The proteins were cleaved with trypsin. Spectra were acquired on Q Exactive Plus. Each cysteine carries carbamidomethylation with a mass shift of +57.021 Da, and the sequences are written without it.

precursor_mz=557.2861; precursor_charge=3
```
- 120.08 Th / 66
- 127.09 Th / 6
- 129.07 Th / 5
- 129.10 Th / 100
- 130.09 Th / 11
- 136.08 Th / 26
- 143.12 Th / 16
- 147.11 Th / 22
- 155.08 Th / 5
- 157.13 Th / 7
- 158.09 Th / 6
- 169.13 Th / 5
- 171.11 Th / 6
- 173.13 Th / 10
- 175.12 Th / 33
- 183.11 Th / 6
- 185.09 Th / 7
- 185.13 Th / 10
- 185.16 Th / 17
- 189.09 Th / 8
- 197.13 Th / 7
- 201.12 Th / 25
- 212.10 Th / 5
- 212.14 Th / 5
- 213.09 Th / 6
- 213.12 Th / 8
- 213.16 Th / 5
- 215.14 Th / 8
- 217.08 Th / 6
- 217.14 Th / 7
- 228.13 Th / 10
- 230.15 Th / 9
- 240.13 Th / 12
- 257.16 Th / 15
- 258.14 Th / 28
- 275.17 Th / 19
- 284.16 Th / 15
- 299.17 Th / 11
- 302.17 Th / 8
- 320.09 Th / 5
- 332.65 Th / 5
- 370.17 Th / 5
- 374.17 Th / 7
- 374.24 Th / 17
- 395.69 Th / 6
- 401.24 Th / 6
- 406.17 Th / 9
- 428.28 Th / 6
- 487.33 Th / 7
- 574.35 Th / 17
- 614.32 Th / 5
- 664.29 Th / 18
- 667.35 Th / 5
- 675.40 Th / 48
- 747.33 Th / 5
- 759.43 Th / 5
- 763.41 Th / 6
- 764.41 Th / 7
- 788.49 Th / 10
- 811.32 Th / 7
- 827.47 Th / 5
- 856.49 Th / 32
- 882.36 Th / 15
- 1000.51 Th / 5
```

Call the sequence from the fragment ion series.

Precursor m/z 557.2861 at 3+ works out to 1668.836 Da neutral mass.

y ions: C-terminus first, starting mass water plus a proton (19.018):
y1 147.11: +128.09 = K
y2 275.17: +128.06 = Q
y3 374.24: +99.07 = V
y4 487.33: +113.09 = L/I
y5 574.35: +87.02 = S
y6 675.40: +101.05 = T
y7 788.49: +113.09 = L/I
From the last y ion to the whole peptide (MH+): 881.35 = an open gap

Reading the b ions from the N-terminus, with a proton (1.007) as the start:
b? 664.29: +663.28 = an open gap
b? 811.32: +147.03 = M(+15.99)
b? 882.36: +71.04 = A

Together the steps give [gap 663.28]M[+15.9949]ALTSLVQK, with each open stretch written as its mass. Mass does not tell L from I, so L stands for either.

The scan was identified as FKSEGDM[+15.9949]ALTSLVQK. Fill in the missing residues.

FKSEGD accounts for the 663.28 gap (calc. 663.286).
Its calculated mass is 1668.839 Da, and the precursor gives 1668.836.

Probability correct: 0.99
Ions assigned:
mz,ion
120.08,Imm-F
129.10,y1-H2O
130.09,y1-NH3
147.11,y1
257.16,y2-H2O
258.14,y2-NH3
275.17,y2
284.16,int(LTS-H2O)
302.17,int(LTS)
320.09,int(GDM[+15.9949])
332.65,b6++
374.24,y3
401.24,int(TSLV)
406.17,b7++
487.33,y4
574.35,y5
664.29,b6
675.40,y6
788.49,y7
811.32,b7
882.36,b8